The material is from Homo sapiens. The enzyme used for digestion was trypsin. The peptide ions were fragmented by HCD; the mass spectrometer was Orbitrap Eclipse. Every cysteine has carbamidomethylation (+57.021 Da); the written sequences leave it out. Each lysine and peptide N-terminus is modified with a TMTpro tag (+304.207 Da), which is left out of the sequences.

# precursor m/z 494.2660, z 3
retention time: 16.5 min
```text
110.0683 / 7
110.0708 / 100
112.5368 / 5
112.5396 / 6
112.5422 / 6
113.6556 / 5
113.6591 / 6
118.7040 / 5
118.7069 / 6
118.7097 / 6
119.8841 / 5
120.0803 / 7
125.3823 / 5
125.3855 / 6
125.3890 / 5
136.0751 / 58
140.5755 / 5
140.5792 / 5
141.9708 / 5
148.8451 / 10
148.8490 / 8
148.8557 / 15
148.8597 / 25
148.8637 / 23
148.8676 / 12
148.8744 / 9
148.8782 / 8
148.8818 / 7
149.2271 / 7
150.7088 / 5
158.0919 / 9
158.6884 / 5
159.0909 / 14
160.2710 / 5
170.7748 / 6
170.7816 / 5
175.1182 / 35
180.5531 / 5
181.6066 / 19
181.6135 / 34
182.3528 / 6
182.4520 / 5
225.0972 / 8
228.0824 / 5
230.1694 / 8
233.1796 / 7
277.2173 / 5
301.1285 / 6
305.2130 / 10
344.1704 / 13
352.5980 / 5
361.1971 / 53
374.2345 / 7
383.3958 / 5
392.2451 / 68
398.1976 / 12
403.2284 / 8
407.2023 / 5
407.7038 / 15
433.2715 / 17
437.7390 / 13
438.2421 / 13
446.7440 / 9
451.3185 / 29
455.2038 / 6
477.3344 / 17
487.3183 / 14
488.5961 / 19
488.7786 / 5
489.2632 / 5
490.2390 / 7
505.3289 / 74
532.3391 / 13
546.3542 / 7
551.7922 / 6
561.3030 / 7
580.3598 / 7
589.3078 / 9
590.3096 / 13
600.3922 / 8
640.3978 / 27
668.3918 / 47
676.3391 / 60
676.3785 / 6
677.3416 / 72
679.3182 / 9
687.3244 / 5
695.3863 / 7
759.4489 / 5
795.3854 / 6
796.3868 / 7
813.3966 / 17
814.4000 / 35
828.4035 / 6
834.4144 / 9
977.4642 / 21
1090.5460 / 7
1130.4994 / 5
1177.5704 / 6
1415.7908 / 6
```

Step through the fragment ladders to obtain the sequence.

The precursor has m/z 494.2660 and charge 3+, which gives a neutral mass of 1479.776 Da.

y series read C-terminus first; origin at water plus a proton (19.018):
y1 175.1182: +156.1004 = R
y2 361.1971: +186.0789 = W
y3 490.2390: +129.0419 = E
y4 589.3078: +99.0688 = V
y5 676.3391: +87.0313 = S
y6 813.3966: +137.0575 = H
Going from the last y ion to the whole peptide (MH+): 667.39 = unidentified residues

From the N-terminus, the b series, with one proton (1.007) as its origin:
b1 392.2451: +391.2378 = S with the terminal +304.21
b2 505.3289: +113.0838 = L/I
b3 668.3918: +163.0629 = Y

The match is SLYHSVEWR (calculated mass 1479.780 Da). The masses do not tell L from I, so that choice is not read from the ladders.

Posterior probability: 99%
Identified fragments:
ion	m/z
imm. H	110.0708
b2	505.3289
b1	392.2451
y5	676.3391
imm. Y	136.0751
y2	361.1971
b3	668.3918
y1	175.1182
a3	640.3978
a2	477.3344
y6	813.3966
imm. W	159.0909
b2-18	487.3183
b5-18^2+i	438.2421
y2-17	344.1704
b5-18^2	437.7390
y6-18^2	398.1976
tag ion	305.2130
y4	589.3078
y1-17	158.0919
b5^2	446.7440
int HS	225.0972
b4^2	403.2284
y3	490.2390
b7-18^2	551.7922
int YH	301.1285
y6-18	795.3854
y6^2	407.2023